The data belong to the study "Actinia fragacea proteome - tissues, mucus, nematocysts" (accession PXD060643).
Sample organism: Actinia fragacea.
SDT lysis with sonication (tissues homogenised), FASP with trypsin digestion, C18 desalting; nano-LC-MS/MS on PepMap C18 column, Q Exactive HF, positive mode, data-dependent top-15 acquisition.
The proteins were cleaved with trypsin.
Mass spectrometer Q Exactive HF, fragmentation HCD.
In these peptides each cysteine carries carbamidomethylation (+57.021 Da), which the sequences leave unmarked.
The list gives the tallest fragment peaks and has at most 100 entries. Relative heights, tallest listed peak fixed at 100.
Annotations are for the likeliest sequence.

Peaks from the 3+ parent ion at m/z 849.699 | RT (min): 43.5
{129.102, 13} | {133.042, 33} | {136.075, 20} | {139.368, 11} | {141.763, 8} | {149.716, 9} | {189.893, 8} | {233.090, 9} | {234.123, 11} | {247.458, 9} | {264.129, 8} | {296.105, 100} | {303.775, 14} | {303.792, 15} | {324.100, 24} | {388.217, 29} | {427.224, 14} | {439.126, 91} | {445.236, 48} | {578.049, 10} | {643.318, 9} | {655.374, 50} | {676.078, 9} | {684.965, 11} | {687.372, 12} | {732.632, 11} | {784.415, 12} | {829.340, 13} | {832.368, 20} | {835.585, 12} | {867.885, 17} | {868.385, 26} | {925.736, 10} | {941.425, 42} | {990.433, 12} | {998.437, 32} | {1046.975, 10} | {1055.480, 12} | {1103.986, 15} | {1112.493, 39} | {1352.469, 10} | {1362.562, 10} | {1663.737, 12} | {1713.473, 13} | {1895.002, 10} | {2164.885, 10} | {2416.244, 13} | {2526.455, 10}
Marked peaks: 388.22 (y4) | 445.24 (y5) | 655.37 (y7) | 784.42 (y8) | 1663.74 (y15) | 832.37 (y15(2+)) | 867.89 (y16(2+)) | 941.43 (y17(2+)) | 998.44 (y18(2+)) | 1112.49 (y20(2+)) | 324.10 (b2) | 439.13 (b3) | 129.10 (y1-H2O) | 427.22 (y5-H2O) | 1103.99 (y20-NH3(2+)) | 133.04 (a1) | 296.11 (a2) | 136.08 (Y immonium) | 868.39 (y16(2+) isotope)
Match: CYDLNFANTCESCKEPIGPGSK (confidence 0.90)
Mods: only the fixed ones
Bonds covered: 10 of 21
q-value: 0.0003
Source protein: Testin-like (LOC116301241, A0A6P8IHD7)
Position in protein: 309-330
Precursor neutral mass: 2546.075 Da
Order not fixed by the main ion series: C1-Y2, N8-K14, P16-I17, P19-K22